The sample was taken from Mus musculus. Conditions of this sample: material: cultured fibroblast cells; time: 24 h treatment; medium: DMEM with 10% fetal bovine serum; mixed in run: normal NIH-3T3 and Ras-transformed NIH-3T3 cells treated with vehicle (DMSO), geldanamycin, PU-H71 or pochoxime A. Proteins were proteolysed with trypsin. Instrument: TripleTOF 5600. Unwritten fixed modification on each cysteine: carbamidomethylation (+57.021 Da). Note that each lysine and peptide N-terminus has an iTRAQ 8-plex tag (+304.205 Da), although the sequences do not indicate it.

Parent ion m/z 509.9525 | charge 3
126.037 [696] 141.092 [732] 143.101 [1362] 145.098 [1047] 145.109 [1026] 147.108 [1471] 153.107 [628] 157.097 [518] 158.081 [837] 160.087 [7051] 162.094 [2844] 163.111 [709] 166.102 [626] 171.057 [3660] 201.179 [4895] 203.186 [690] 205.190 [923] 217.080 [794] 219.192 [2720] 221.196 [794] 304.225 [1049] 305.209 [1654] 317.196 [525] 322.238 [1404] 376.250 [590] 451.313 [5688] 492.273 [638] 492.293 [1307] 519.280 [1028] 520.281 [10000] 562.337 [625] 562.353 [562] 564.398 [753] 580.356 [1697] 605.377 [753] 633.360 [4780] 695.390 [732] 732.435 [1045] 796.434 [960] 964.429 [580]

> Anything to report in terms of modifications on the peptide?
The answer is no.

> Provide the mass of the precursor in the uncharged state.
1526.836 Da; that is (m/z − 1.00728) times 3.

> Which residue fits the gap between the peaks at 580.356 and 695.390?
The gap amounts to 115.034; the matching residue is aspartate (D) at residue mass 115.027.

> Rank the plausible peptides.
DVNSLDEK (0.95)

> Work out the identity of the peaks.
451.313: y1, 562.353: y2-H2O, 580.356: y2, 633.360: b3, 695.390: y3

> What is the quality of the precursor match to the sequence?
The error is -2.9 ppm relative to the theoretical m/z of 509.9540.

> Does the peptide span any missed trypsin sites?
No missed cleavages.

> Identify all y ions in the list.
y1, y2 and y3.